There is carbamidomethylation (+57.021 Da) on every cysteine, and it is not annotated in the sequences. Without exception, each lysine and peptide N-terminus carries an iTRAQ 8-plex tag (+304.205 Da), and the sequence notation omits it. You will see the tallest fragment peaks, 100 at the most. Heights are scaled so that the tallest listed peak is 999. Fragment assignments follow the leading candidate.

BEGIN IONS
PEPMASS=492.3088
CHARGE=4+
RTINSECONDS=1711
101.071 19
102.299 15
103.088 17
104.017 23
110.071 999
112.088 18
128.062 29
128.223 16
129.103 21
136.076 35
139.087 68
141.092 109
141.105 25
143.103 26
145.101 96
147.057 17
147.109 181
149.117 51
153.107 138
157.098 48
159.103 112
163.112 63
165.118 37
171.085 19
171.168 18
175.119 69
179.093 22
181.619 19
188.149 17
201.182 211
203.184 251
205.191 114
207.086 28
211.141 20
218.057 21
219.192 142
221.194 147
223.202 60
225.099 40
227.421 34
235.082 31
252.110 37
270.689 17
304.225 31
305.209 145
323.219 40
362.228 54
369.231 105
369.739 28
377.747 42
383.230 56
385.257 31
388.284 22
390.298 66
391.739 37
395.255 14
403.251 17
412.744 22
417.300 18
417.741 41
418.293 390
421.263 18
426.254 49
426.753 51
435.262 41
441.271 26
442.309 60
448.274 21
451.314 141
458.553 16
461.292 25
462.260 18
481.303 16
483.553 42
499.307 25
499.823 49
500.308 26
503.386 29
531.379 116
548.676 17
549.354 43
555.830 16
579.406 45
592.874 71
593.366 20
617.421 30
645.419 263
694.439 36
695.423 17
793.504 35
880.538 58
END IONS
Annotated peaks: 451.314 (y1), 442.309 (y2++), 499.823 (y3++), 549.354 (y4++), 592.874 (y5++), 441.271 (y6+++), 418.293 (b1), 531.379 (b2), 645.419 (b3), 391.739 (b4++), 435.262 (b5++), 383.230 (b4-NH3++), 426.254 (b5-H2O++), 390.298 (a1), 503.386 (a2), 617.421 (a3), 207.086 (int(HS-H2O)), 225.099 (int(HS)), 252.110 (int(NH)), 110.071 (imm(H)), 305.209 (tag ion), 426.753 (b5-H2O++ 13C)
Top candidate: IINHSVDKK 0.50; else ILNHSVDKK 0.50

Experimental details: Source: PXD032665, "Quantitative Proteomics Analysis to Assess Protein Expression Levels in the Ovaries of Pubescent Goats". The analysed material came from Capra hircus. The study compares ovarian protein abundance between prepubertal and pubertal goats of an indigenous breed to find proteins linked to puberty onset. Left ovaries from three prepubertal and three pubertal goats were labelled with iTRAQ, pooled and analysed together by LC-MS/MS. Enzymatic digestion was performed using trypsin. Recorded on Q Exactive HF.